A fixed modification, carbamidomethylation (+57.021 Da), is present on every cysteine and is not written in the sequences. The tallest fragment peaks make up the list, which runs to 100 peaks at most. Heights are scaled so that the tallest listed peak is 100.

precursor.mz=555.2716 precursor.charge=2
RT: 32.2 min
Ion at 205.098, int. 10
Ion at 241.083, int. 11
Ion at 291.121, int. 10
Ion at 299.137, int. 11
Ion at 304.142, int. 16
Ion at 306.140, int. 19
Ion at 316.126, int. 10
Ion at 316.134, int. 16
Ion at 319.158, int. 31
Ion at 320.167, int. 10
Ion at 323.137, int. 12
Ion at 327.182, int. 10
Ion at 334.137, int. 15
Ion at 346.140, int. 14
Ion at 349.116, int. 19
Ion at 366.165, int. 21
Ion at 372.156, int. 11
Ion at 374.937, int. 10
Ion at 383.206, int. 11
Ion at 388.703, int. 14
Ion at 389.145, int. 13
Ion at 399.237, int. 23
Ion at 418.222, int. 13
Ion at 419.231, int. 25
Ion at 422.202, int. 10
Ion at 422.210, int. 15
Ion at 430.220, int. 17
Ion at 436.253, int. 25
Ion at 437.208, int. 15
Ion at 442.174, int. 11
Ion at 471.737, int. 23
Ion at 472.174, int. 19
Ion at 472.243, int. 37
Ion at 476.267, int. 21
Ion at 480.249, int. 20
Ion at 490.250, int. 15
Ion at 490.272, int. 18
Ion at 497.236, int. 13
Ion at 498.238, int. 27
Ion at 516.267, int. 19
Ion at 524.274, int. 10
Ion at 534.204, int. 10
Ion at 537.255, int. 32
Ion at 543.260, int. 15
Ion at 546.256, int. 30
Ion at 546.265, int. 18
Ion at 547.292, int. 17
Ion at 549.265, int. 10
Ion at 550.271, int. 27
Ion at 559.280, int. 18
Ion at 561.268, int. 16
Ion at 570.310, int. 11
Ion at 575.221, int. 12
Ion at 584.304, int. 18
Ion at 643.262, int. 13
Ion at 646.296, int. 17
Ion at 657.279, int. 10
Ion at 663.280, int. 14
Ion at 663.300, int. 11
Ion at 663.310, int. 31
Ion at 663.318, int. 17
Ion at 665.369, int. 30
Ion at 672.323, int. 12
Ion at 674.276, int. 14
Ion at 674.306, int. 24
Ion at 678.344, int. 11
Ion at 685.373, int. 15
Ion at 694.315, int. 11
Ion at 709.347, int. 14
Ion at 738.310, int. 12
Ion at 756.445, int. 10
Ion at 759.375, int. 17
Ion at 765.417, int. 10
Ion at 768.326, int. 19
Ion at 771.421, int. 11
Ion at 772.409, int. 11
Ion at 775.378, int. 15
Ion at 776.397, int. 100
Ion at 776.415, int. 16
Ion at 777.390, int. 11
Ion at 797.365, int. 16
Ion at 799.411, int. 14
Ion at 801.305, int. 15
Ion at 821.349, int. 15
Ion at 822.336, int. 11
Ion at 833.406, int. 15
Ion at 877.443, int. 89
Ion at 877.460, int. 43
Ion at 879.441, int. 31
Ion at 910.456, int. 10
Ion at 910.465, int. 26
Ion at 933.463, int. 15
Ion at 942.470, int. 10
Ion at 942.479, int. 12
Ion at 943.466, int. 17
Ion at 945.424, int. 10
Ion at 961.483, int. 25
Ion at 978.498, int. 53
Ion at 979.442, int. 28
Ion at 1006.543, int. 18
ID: MTTINMVDGK
Assignment confidence: 0.99
PTMs: none
Molecular formula: C45H80N12O16S2
Monoisotopic mass: 1108.5257 Da
Error: +2.7 ppm
Share of listed intensity explained: 30%
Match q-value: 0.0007
Organism: Candidatus Lokiarchaeum
Precursor neutral mass: 1108.529 Da
Order taken from the database: D8-K10
Marked peaks:
- y3, 319.158
- y4, 418.222
- y5, 549.265
- y6, 663.310
- y7, 776.397
- y7 2+, 388.703
- y8, 877.443
- y9, 978.498
- b3, 334.137
- b5, 561.268
- y6-NH3, 646.296
- y7-NH3, 759.375
- y8-H2O 2+, 430.220
- y9-NH3, 961.483
- b3-H2O, 316.134
- b5-H2O, 543.260
- b6-H2O, 674.306
- b9-H2O, 945.424
- a2, 205.098
- p-H2O 2+, 546.265
- int MVD, 346.140

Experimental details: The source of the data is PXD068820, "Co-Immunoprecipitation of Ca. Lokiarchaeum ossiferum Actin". Species sampled: Candidatus Lokiarchaeum ossiferum. Conditions of this sample: material: formaldehyde-crosslinked cell lysate; treatment: anti-Lokiactin antibody pull-down; extract: immunoprecipitation, on-bead digest. Digested with trypsin. Acquired on timsTOF HT.